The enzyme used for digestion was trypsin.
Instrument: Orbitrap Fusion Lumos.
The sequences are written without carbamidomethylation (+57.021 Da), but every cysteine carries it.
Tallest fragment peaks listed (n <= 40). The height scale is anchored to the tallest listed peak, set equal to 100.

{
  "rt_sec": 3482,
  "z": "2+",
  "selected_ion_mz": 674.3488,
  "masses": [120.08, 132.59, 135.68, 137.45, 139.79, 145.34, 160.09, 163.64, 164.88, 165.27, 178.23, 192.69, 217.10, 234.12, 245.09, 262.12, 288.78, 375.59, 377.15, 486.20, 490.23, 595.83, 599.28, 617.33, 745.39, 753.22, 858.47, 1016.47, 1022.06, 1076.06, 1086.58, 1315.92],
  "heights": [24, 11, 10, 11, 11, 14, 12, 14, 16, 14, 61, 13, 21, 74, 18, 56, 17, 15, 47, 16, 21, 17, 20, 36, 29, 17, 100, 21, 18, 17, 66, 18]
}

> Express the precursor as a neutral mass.
Multiplying (m/z − 1.00728) by 2 gives a neutral mass of 1346.683 Da.

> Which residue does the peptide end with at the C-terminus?
It is lysine (K).

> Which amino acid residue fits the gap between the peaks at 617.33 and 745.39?
Gap of 128.06 observed, consistent with residue mass 128.06 for glutamine (Q).

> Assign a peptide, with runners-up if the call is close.
NFDILQNENIK
Chance of being right: 99%

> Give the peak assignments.
617.33 y5 | 745.39 y6 | 858.47 y7 | 1086.58 y9 | 262.12 b2 | 377.15 b3 | 490.23 b4 | 245.09 b2-NH3 | 234.12 a2 | 486.20 internal QNEN | 120.08 imm F

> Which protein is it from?
Dynamin N-terminal domain-containing protein (PBANKA_1215900, A0A509AU07), residues 566 to 576.

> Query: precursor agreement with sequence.
Error in ppm: 0.0 (calculated m/z 674.3488).

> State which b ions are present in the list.
b2, b3 and b4.